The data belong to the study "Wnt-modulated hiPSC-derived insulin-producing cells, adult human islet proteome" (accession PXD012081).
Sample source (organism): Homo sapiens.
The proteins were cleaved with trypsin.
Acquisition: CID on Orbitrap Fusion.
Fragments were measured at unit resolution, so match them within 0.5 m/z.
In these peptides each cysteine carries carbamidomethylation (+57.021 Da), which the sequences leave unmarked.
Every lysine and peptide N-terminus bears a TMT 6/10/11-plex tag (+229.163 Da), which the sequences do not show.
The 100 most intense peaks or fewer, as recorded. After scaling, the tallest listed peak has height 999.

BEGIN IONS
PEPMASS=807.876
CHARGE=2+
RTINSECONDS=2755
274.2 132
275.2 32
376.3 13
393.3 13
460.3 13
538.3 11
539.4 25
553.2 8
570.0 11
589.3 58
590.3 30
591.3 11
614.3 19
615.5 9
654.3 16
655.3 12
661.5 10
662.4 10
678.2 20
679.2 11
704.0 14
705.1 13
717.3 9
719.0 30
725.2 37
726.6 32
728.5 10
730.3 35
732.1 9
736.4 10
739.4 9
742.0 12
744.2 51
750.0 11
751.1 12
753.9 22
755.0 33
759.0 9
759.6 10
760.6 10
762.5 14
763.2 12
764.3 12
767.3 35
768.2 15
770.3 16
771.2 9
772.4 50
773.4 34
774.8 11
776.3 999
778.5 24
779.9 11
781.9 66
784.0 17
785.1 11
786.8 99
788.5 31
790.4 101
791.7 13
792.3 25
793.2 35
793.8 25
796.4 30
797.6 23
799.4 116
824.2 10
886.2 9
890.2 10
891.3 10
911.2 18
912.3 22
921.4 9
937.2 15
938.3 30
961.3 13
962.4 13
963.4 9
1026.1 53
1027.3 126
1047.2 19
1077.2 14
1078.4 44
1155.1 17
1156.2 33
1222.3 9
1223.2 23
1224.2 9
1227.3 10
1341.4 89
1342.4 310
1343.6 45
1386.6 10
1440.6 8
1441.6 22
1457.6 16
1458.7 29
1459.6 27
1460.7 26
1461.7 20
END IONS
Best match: YCTAWDEADVR [probable, 90%]
Modified residues: only the fixed ones; Formula: C67[13C]4H104N17[15N]O23S; Monoisotopic mass: 1613.7347 Da; Explained intensity: 9%; Bond coverage: 3 of 10; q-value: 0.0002; Taxon: Homo sapiens; Order not shown by the fragments: Y1-A4, W5-D6, E7-D9, V10-R11
Matched peaks: 274.2 -> y(2); 1341.4 -> b(9); 589.3 -> y(5); 725.2 -> b(4); 590.3 -> y(5) isotope